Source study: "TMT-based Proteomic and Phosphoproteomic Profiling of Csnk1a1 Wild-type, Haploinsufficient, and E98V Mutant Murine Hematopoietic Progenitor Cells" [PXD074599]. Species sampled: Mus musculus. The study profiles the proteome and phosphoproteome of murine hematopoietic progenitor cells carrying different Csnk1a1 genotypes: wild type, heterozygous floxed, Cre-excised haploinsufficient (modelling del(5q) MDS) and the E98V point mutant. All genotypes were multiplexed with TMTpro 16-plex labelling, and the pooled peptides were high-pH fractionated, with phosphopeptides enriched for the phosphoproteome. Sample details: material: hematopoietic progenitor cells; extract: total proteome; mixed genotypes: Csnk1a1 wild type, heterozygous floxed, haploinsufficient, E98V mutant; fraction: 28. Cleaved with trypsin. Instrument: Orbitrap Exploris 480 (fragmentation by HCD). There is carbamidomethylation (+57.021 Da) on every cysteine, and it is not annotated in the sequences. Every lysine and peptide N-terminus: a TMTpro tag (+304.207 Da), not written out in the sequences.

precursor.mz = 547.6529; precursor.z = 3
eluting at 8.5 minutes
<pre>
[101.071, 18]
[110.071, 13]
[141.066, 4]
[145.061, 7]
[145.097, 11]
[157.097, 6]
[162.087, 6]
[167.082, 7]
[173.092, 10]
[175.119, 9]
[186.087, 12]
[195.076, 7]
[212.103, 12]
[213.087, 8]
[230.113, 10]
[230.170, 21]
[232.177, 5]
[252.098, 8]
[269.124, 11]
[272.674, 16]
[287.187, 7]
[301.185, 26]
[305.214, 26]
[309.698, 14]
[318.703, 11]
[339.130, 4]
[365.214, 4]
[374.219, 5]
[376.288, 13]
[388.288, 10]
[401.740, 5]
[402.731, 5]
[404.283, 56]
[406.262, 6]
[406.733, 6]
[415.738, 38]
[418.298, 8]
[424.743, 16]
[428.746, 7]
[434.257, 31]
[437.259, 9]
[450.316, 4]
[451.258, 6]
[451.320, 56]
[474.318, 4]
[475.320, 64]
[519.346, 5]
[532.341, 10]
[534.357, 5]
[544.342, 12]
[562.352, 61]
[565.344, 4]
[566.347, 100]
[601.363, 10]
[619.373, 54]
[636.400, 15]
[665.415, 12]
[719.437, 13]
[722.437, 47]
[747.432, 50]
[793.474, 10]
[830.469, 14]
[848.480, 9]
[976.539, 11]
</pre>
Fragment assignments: y1 +K 451.320 | y2 +D 566.347 | y3 +V 665.415 | y4 +G 722.437 | y5 +A 793.474 | b1 +V 404.283 | b2 +A 475.320 | b3 +S 562.352 | b4 +G 619.373 | b5 +Q 747.432 | b6 +T 848.480 | b8 +AG 976.539 | b3-H2O 544.342 | b4-H2O 601.363 | b6-H2O 830.469 | a1 376.288 | a3 534.357 | a5 719.437 | internal SG 145.061 | internal TA-CO 145.097 | internal GV 157.097 | internal TA 173.092 | internal GQ 186.087 | internal QT-H2O 212.103 | internal QT 230.113 | imm Q 101.071 | cleaved tag 305.214
Peptide: VASGQTAGVDK [very high, 99%]
Modifications: only the fixed ones; Calculated mass: 1639.9390 Da; Precursor error: -1.3 ppm; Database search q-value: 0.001; Residues the ladder does not order: none